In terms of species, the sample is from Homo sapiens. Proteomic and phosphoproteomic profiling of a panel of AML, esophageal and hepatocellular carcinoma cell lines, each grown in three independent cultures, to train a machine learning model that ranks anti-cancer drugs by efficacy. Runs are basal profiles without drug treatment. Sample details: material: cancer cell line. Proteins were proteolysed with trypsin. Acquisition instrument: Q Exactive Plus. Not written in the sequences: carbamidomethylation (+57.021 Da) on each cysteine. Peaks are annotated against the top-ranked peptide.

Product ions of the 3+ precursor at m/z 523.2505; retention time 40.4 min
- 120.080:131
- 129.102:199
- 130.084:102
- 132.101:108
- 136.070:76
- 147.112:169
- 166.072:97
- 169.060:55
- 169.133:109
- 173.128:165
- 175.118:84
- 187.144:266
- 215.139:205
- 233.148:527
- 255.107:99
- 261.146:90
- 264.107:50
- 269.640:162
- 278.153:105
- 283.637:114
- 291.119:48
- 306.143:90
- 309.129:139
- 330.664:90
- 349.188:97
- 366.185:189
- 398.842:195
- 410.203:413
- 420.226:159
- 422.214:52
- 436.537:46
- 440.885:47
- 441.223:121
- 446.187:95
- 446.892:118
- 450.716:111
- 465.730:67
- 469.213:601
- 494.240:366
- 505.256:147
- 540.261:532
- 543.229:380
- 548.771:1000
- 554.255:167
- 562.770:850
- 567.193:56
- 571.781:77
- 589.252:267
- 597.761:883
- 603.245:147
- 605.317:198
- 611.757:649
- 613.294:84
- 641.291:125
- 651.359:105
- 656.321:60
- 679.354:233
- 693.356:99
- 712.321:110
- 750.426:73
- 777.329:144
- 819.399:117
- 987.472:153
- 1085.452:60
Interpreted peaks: 132.101 y1 +I; 233.148 y2 +T; 567.193 b4; 777.329 b6 +PL; 1085.452 b9 +HGN; 543.229 b9 2+; 611.757 b10 2+ +H; 215.139 y2-H2O; 255.107 b2-NH3; 469.213 b4-H3PO4; 283.637 b5-H3PO4 2+; 679.354 b6-H3PO4; 987.472 b9-H3PO4; 494.240 b9-H3PO4 2+; 562.770 b10-H3PO4 2+; 603.245 b10-NH3 2+; 309.129 int. HGN; 422.214 int. LHGN; 446.187 int. HGNH; 656.321 int. PLHGNH
Match: DRQS(ph)PLHGNHITI - confident
Chemical formula: C63H103N22O23P
Error: -0.5 ppm
Bonds covered: 6 of 12
Measured neutral mass: 1566.730 Da
Cleavage: one end was not made by the enzyme
Residues the ladder does not order: D1-S4, P5-L6, H7-N9